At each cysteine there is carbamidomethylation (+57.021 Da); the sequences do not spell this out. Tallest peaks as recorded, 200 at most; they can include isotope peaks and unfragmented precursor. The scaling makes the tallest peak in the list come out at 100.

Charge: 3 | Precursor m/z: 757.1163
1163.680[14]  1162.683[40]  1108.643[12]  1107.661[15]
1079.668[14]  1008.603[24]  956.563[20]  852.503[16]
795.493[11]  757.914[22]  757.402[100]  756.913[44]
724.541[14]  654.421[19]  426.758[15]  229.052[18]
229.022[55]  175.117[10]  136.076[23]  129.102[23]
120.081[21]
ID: RAVGVGVGVGVGVPSPLNPISPLK (about even, 60%)
Precursor neutral mass: 2268.327 Da
Explained peaks: {"654.421": "y6", "1162.683": "y11", "795.493": "b9", "852.503": "b10", "426.758": "b10^2+", "1008.603": "b12", "1107.661": "b13", "129.102": "y1-18", "1079.668": "a13", "1163.680": "y11 isotope"}

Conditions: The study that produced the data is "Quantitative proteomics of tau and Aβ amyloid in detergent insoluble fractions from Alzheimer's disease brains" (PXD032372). The analysed material came from Homo sapiens. Sample conditions: material: frontal cortex; clinical group: Alzheimer's disease. Digestion was done with trypsin. Acquired on Orbitrap Eclipse with HCD.